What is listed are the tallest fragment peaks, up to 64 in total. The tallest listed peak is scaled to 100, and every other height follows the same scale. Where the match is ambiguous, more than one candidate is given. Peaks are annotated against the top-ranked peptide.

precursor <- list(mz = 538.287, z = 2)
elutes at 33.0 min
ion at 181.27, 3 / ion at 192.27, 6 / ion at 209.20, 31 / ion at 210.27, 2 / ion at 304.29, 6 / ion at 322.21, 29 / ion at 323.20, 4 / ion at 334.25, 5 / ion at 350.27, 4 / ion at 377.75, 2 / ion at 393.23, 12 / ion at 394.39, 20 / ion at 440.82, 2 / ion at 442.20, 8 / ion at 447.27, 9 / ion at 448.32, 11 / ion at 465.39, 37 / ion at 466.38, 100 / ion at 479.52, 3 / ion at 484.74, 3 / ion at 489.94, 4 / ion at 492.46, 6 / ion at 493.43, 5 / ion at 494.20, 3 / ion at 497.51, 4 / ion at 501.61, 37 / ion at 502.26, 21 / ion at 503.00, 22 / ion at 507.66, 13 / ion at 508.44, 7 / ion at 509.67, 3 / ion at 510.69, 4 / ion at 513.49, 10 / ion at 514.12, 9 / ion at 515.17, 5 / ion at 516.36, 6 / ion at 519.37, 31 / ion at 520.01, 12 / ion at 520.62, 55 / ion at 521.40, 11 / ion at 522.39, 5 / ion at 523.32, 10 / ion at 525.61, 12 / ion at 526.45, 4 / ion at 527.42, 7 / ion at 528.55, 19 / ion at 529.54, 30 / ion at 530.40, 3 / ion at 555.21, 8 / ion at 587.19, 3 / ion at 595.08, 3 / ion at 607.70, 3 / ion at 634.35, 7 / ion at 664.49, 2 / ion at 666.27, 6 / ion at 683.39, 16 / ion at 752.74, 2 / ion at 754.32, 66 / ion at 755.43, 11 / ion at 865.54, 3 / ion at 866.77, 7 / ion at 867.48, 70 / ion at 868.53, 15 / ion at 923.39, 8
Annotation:
442.20: y3 +C(+57.02)EK(+6.02)
555.21: y4 +L
683.39: y5 +Q
754.32: y6 +A
377.75: y6(2+)
867.48: y7 +I
503.00: y8(2+) +H
209.20: b2 +AH
322.21: b3 +I
393.23: b4 +A
634.35: b6 +QL
923.39: b8 +C(+57.02)E
666.27: y5-NH3
304.29: b3-H2O
181.27: a2
529.54: p-H2O(2+)
755.43: y6 M+1
868.53: y7 M+1
Candidate sequences: {"AHIAQLC(+57.02)EK(+6.02)": "99%"}
Bond coverage: 7 of 8
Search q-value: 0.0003

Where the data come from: Taxon: Mus musculus. Experimental condition: strain: TtT/GF; material: cultured cells; silac mix: vehicle (light) and TGFβ (heavy); fraction: fraction 15. The digest was prepared with trypsin. The peptides were measured on LTQ Orbitrap. Fragment tolerance: 0.5 m/z.